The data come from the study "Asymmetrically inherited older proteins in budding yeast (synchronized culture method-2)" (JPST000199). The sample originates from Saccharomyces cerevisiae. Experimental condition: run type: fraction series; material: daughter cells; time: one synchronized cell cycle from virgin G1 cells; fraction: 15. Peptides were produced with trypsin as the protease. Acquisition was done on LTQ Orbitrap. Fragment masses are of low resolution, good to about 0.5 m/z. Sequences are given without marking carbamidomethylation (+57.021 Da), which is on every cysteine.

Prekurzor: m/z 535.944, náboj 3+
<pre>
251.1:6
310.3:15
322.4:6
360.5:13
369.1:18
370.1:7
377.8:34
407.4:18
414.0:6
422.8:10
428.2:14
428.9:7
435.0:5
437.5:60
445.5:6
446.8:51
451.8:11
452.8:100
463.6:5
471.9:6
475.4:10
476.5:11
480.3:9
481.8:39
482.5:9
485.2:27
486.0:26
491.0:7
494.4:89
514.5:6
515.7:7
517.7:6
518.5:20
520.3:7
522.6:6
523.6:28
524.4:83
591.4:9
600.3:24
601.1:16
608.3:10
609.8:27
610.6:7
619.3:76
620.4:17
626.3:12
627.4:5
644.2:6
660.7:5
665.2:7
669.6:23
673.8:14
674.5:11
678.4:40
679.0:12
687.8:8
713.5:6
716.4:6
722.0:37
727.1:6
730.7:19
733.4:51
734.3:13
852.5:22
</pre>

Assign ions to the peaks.
852.5 -> y7 | 609.8 -> y10 2+ | 678.4 -> y11 2+ | 452.8 -> y11 3+ | 722.0 -> y12 2+ | 251.1 -> b2 | 626.3 -> b5 | 377.8 -> b6 2+ | 481.8 -> y12 3+ or y8-H2O 2+ | 608.3 -> b5-H2O or y5-NH3 | 627.4 -> b5 isotope

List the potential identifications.
YSHTHQLNPDFIK[Label:13C(6)] - very high

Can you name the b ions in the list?
b2, b5 and b6.